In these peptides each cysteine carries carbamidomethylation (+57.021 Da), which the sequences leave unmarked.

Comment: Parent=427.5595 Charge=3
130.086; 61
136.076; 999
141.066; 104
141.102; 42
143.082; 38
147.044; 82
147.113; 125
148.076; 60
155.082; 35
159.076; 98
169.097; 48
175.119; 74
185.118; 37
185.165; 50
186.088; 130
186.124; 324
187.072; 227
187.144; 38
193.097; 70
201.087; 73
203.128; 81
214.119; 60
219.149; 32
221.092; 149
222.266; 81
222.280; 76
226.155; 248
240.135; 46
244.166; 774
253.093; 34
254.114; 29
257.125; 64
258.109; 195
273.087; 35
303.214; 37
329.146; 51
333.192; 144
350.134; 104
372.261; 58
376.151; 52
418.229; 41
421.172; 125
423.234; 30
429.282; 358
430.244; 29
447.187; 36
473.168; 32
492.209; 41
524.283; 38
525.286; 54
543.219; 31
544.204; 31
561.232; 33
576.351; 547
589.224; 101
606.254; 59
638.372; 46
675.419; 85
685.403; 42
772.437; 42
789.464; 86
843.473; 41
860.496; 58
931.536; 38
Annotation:
y1 +K: 147.11
y2 +P: 244.17
y3 +K: 372.26
y4 +G: 429.28
y5 +F: 576.35
y6 +V: 675.42
y7 +N: 789.46
y8 +A: 860.50
y9 +A: 931.54
b2 +YG: 221.09
b3 +E: 350.13
b4 +A: 421.17
b5 +A: 492.21
b6 +N: 606.25
y1-NH3: 130.09
y2-H2O: 226.16
y7-NH3: 772.44
y8-NH3: 843.47
b6-NH3: 589.22
a2: 193.10
int. AA: 143.08
int. GE-CO: 159.08
int. AN: 186.09
int. GK: 186.12
int. GE: 187.07
int. EA: 201.09
int. NV: 214.12
int. AAN: 257.13
int. GEA: 258.11
int. GEAA: 329.15
int. FGK: 333.19
int. FGKP: 430.24
Imm-Y: 136.08
Assignment: YGEAANVFGKPK 0.99
Intensity explained: 79%; Bonds covered: 10 of 11; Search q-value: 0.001; Observed mass: 1279.657 Da; Termini: one end was not made by the enzyme; Stretches of unproven order: Y1-G2

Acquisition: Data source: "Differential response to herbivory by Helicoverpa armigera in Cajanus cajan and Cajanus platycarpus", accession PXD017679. Species of origin: Cajanus cajan. Sample details: material: leaf. Digestion: trypsin. These spectra were measured on Q Exactive HF.